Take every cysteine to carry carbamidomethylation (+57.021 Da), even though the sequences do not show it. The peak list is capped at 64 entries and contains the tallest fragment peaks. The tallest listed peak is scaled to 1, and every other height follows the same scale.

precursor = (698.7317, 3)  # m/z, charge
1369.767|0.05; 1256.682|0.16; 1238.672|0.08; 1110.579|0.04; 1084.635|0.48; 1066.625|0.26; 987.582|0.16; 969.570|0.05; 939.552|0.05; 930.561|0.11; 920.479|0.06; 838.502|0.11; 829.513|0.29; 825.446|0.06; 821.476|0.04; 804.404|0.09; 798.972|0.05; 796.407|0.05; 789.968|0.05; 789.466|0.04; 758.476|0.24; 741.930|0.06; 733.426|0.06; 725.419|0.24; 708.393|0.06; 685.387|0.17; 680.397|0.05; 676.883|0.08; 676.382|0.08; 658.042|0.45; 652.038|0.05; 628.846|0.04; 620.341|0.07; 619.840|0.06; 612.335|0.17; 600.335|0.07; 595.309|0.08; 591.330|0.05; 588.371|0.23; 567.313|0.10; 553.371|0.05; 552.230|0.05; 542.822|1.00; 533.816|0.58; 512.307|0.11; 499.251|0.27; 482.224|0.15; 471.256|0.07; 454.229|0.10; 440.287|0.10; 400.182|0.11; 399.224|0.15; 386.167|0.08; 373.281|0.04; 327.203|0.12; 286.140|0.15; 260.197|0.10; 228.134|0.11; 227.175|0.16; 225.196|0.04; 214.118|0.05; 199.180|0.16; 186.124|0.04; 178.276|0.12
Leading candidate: GDINVLLLGDPGTAK(+42.01)SQILK (confidence 45%) or GDINVLLLGDPGTAK(+42.01)SQLLK (confidence 45%)
Annotation (top candidate):
int(NV-CO) 186.12
int(LL-CO) 199.18
int(NV) 214.12
int(LL) 227.18
int(IN) 228.13
y2 260.20
b3 286.14
int(INV) 327.20
y3 373.28
int(LLGD) 399.22
b4 400.18
int(INVL) 440.29
a5 471.26
b5-NH3 482.22
b5 499.25
y10-H2O²⁺ 533.82
y10²⁺ 542.82
y5 588.37
y11-H2O²⁺ 591.33
b6-NH3 595.31
y11²⁺ 600.34
b6 612.34
y12-H2O²⁺ 619.84
y12-H2O²⁺ isotope 620.34
y12²⁺ 628.85
y13-H2O²⁺ 676.38
y13-H2O²⁺ isotope 676.88
y13²⁺ 685.39
b7-NH3 708.39
b7 725.42
y14²⁺ 741.93
y6 758.48
y15-H2O²⁺ 789.47
y15-H2O²⁺ isotope 789.97
b8-NH3 821.48
y7 829.51
b8 838.50
y8 930.56
y9-H2O 969.57
y9 987.58
y10-H2O 1066.63
y10 1084.64
y12-H2O 1238.67
y12 1256.68
y13 1369.77

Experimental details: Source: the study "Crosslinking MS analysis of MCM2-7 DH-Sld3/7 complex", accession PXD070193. Sample source (organism): Saccharomyces cerevisiae. Sample details: run type: fraction series; material: purified MCM2-7 double hexamer-Sld3/Sld7 protein complex; treatment: BS3 crosslinking; dose: 5 mM BS3; extract: tryptic peptides, size exclusion enriched crosslinked peptides; fraction: SEC fraction 8. The digest was prepared with trypsin. The spectra were recorded on Orbitrap Fusion Lumos.